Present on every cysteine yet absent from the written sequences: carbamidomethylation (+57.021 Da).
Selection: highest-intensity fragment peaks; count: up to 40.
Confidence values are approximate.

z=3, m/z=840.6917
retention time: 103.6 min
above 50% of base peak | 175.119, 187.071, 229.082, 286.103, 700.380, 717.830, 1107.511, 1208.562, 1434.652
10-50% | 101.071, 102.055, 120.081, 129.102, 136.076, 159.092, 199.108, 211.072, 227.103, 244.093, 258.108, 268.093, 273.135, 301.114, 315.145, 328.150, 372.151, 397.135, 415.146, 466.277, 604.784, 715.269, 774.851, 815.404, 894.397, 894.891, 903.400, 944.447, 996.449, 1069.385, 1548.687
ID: (fo)-EAGENWQENPETYEDSFYKR
Conf.: strong
Modified residues: formylation on the N-terminus
Precursor error: +0.8 ppm
Matched intensity: 96%
Bonds covered: 14 of 19
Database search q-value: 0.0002
Protein: Voltage-dependent calcium channel subunit alpha-2/delta-1 (Cacna2d1, O08532)
Neutral mass: 2519.053 Da
Order not shown by the fragments: E1-A2, Q7-E8, P10-E11, S16-F17, Y18-K19
Ion assignments: 175.119 = y1, 466.277 = y3, 700.380 = y5, 815.404 = y6, 944.447 = y7, 1107.511 = y8, 1208.562 = y9, 604.784 = y9++, 1434.652 = y11, 717.830 = y11++, 1548.687 = y12, 774.851 = y12++, 903.400 = y14++, 996.449 = y15++, 229.082 = b2, 286.103 = b3, 415.146 = b4, 715.269 = b6, 894.397 = y14-H2O++, 894.891 = y14-NH3++, 211.072 = b2-H2O, 268.093 = b3-H2O, 397.135 = b4-H2O, 1069.385 = b9-NH3, 258.108 = a3, 187.071 = int. GE, 199.108 = int. PE-CO, 227.103 = int. PE, 244.093 = int. EN, 301.114 = int. GEN, 315.145 = int. WQ, 328.150 = int. PET, 372.151 = int. QEN, 101.071 = Q immonium, 102.055 = E immonium, 120.081 = F immonium, 136.076 = Y immonium, 159.092 = W immonium

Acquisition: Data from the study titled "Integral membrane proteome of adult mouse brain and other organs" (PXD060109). The sample is from Mus musculus. Sample conditions: genotype: wild type; material: skeletal muscle; extract: integral membrane fraction (carbonate-extracted); time: adult. Digestion: trypsin.